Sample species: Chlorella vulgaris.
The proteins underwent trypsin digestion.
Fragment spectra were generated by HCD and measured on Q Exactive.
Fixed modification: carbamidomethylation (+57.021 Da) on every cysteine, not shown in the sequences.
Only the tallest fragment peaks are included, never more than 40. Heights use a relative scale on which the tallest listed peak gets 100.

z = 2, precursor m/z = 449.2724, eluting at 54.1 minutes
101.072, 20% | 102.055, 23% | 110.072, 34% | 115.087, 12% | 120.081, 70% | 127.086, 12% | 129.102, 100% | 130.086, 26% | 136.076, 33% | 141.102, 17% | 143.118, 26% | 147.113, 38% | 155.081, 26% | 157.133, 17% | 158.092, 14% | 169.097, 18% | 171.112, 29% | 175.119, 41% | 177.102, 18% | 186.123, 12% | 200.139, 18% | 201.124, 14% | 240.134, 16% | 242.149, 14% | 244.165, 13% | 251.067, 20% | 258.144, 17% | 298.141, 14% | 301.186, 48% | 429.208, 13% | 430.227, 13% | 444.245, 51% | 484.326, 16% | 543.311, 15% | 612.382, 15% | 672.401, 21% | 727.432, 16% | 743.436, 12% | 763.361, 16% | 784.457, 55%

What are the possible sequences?
LGALIEGPK
Estimated probability: 99%
Other candidates: -

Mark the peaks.
ion	m/z
y1-H2O	129.102
y8	784.457
y3	301.186
y1	147.113
b2	171.112
y1-NH3	130.086
a2	143.118
imm. E	102.055
y7	727.432
y5	543.311
b3	242.149
y2	244.165
y4	430.227

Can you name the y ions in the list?
y1, y2, y3, y4, y5, y7 and y8.

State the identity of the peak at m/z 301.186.
The ion at m/z 301.186 is y3, corresponding to the last 3 residues (GPK), charge 1+.

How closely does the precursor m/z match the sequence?
We calculate m/z 449.2738, so the error is -3.2 ppm.

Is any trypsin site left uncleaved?
No site was missed.